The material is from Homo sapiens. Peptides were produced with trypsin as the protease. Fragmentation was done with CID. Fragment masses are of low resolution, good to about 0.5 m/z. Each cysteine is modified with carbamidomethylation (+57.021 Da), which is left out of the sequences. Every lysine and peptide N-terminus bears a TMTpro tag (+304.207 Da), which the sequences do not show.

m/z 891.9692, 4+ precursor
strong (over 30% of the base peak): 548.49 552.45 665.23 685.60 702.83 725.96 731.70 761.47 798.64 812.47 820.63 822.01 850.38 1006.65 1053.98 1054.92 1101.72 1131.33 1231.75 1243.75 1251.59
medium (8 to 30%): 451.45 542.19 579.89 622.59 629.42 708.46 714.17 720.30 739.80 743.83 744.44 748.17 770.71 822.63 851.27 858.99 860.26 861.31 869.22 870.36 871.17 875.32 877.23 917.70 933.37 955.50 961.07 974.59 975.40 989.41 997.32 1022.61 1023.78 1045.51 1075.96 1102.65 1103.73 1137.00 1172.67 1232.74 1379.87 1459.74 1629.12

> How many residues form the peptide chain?
29 residues in total.

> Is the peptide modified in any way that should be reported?
No, none to report.

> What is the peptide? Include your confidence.
RVEELGDLAQAHIQQLSEAAGEDDHFLIR, almost certain

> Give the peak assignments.
y(4) 548.49
b(7)²⁺ 552.45
y(11)²⁺ or b(14)³⁺ 622.59
b(15)³⁺ 665.23
y(5) 685.60
b(16)³⁺ 702.83
b(10)²⁺ 708.46
b(19)³⁺ 798.64
b(12)²⁺ 812.47
y(23)³⁺ or b(13)-H2O²⁺ 860.26
b(13)²⁺ 869.22
b(14)²⁺ 933.37
b(24)³⁺ 961.07
b(15)²⁺ 997.32
b(25)³⁺ 1006.65
b(16)²⁺ 1053.98
y(19)²⁺ 1075.96
y(9) 1101.72
y(9)+i 1102.65
b(28)³⁺ 1131.33
y(10) 1172.67
y(22)²⁺ 1231.75
y(11) 1243.75
y(13) 1459.74